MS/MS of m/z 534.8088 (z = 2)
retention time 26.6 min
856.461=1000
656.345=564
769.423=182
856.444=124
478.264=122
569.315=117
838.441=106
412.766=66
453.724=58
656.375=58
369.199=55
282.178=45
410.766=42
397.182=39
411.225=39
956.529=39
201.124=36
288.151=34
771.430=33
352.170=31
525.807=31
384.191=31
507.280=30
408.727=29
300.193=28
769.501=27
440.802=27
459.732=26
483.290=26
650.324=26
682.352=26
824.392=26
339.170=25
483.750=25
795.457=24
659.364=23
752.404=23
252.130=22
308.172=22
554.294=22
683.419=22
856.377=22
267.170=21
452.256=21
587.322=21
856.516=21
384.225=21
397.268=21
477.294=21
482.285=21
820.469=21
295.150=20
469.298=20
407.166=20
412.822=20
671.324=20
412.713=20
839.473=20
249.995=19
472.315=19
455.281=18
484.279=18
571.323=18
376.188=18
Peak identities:
* 369.199 = y3+ +GHR
* 482.285 = y4+ +I
* 569.315 = y5+ +S
* 656.345 = y6+ +S
* 769.423 = y7+ +L
* 856.461 = y8+ +S
* 478.264 = y9++ +V
* 300.193 = b3+ +LVS
* 295.150 = y2-NH3+
* 352.170 = y3-NH3+
* 752.404 = y7-NH3+
* 838.441 = y8-H2O+
* 282.178 = b3-H2O+
* 525.807 = p-H2O++
* 201.124 = internal-SL
* 308.172 = internal-IGH
Proposed sequence: LVSLSSIGHR
Posterior probability: 99%
Modifications: none; Chemical formula: C46H81N15O14; Theoretical neutral mass: 1067.6087 Da; Bond coverage: 7 of 9; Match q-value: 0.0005; Species: Caulobacter vibrioides; Neutral mass: 1067.603 Da; Order not shown by the fragments: G8-R10

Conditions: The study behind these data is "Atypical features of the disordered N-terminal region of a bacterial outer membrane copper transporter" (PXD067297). The sample under study is from Caulobacter vibrioides NA1000. Sample details: strain: NA1000; medium: PYE. Protein digestion was performed with trypsin. The measurements were made on timsTOF Pro.